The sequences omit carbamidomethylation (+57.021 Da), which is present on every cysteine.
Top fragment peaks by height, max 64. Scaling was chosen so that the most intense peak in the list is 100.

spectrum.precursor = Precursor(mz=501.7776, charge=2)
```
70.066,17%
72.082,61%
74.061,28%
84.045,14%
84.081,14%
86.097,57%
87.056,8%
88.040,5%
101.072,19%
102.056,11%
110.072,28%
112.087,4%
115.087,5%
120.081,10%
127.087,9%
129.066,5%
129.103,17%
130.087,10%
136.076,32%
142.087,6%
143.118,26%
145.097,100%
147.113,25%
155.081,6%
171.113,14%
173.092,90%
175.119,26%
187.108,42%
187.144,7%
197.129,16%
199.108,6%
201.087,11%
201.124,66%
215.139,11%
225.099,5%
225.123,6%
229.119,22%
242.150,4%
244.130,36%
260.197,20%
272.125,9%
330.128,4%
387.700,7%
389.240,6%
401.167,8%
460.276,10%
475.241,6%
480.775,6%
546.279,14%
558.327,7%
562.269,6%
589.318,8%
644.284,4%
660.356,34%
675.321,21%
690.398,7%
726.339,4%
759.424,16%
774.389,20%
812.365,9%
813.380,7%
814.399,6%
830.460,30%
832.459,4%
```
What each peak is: 147.11 [y(1)], 260.20 [y(2)], 389.24 [y(3)], 460.28 [y(4)], 589.32 [y(5)], 660.36 [y(6)], 759.42 [y(7)], 830.46 [y(8)], 173.09 [b(2)], 244.13 [b(3)], 129.10 [y(1)-H2O], 130.09 [y(1)-NH3], 155.08 [b(2)-H2O], 74.06 [a(1)], 145.10 [a(2)], 143.12 [internal AV-CO], 171.11 [internal AV], 201.09 [internal AE], 242.15 [internal AAV], 272.13 [internal AEA], 330.13 [internal EAE], 401.17 [internal AEAE], 72.08 [Imm-V], 84.05 [Imm-E-H2O], 84.08 [Imm-K-NH3], 86.10 [Imm-L/I], 102.06 [Imm-E]
Plausible peptides:
1. TAAVAEAELK, 0.99
Chemical formula: C43H75N11O16
Calculated monoisotopic mass: 1001.5393 Da
Mass error: +1.3 ppm
Bonds covered: 8 of 9

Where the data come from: The protein sample was treated with trypsin for digestion. Fragmentation = HCD.